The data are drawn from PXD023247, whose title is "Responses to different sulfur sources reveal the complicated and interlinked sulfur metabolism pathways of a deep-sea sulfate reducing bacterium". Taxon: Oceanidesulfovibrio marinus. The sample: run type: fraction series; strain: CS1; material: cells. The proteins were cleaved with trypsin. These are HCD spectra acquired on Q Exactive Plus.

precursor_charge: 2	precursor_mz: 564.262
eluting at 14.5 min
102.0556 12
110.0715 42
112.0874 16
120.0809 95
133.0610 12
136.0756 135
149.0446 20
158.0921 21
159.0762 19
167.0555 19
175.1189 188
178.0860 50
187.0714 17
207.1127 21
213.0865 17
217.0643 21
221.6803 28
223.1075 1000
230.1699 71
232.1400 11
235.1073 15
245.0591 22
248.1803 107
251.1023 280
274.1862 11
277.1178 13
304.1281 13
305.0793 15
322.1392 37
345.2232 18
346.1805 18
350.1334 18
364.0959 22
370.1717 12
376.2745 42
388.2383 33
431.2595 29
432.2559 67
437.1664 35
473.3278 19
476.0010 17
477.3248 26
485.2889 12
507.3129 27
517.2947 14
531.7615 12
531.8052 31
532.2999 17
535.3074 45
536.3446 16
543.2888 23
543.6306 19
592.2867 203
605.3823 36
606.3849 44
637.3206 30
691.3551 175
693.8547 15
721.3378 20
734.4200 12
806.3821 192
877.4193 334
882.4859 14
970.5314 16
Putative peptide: SYADVC[+57.0215]SAVR, 99%
Molecular formula: C46H74N14O17S | Intensity explained: 71% | Backbone bonds with an ion: 8 of 9 | Observed mass: 1126.509 Da | Stretches of unproven order: S1-Y2
Peak labels:
102.0556 12 = unassigned
110.0715 42 = unassigned
112.0874 16 = immonium R-NH3
120.0809 95 = unassigned
133.0610 12 = unassigned
136.0756 135 = immonium Y
149.0446 20 = unassigned
158.0921 21 = y1-NH3
159.0762 19 = internal SA
167.0555 19 = unassigned
175.1189 188 = y1
178.0860 50 = unassigned
187.0714 17 = internal AD
207.1127 21 = internal YA-CO
213.0865 17 = unassigned
217.0643 21 = unassigned
221.6803 28 = unassigned
223.1075 1000 = a2
230.1699 71 = unassigned
232.1400 11 = unassigned
235.1073 15 = internal YA
245.0591 22 = unassigned
248.1803 107 = unassigned
251.1023 280 = b2
274.1862 11 = y2
277.1178 13 = unassigned
304.1281 13 = b3-H2O
305.0793 15 = unassigned
322.1392 37 = b3
345.2232 18 = y3
346.1805 18 = y6++
350.1334 18 = internal YAD
364.0959 22 = unassigned
370.1717 12 = unassigned
376.2745 42 = unassigned
388.2383 33 = unassigned
431.2595 29 = unassigned
432.2559 67 = y4
437.1664 35 = b4
473.3278 19 = unassigned
476.0010 17 = unassigned
477.3248 26 = unassigned
485.2889 12 = unassigned
507.3129 27 = unassigned
517.2947 14 = unassigned
531.7615 12 = unassigned
531.8052 31 = unassigned
532.2999 17 = unassigned
535.3074 45 = unassigned
536.3446 16 = unassigned
543.2888 23 = unassigned
543.6306 19 = unassigned
592.2867 203 = y5
605.3823 36 = unassigned
606.3849 44 = unassigned
637.3206 30 = unassigned
691.3551 175 = y6
693.8547 15 = unassigned
721.3378 20 = unassigned
734.4200 12 = unassigned
806.3821 192 = y7
877.4193 334 = y8
882.4859 14 = unassigned
970.5314 16 = unassigned